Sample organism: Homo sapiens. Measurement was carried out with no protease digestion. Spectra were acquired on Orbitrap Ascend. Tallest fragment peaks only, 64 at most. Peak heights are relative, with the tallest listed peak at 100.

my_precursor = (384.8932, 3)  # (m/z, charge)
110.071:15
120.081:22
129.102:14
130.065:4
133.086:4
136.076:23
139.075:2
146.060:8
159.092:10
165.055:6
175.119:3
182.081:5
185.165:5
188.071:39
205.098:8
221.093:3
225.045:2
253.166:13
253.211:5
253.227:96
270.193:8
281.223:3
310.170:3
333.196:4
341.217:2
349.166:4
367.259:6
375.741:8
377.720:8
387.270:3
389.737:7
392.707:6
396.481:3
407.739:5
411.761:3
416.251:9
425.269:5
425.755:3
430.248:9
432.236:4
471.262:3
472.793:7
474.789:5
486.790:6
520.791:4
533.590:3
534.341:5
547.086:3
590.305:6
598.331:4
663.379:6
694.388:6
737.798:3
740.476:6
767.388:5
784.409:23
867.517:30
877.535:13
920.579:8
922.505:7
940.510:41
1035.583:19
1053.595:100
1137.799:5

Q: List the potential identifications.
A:
1. VLRPPGTARW	0.99

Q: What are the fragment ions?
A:
- 159.092: imm. W
- 185.165: a2
- 205.098: y1
- 392.707: y7++
- 432.236: y3
- 474.789: b9++
- 590.305: y5
- 767.388: y7-NH3
- 784.409: y7
- 922.505: y8-H2O
- 940.510: y8
- 1035.583: y9-H2O
- 1053.595: y9

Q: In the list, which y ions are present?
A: y1, y3, y5, y7, y8 and y9.

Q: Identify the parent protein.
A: C2 calcium-dependent domain-containing protein 4B (C2CD4B, A6NLJ0), residues 292 to 301.

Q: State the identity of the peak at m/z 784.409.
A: The peak at m/z 784.409 is assigned to y7, which represents the last 7 residues (PPGTARW), charge 1+.